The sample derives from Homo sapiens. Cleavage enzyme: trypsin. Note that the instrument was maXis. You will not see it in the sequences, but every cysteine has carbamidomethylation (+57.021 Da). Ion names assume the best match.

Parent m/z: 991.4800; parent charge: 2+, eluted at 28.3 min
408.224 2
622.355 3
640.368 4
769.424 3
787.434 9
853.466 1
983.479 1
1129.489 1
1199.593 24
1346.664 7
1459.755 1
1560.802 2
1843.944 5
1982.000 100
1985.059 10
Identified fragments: y7 853.466 | b9 1129.489
Top hit: [Glu->pyro-Glu]-EPQDTYHYLPFSLPHR (0.30)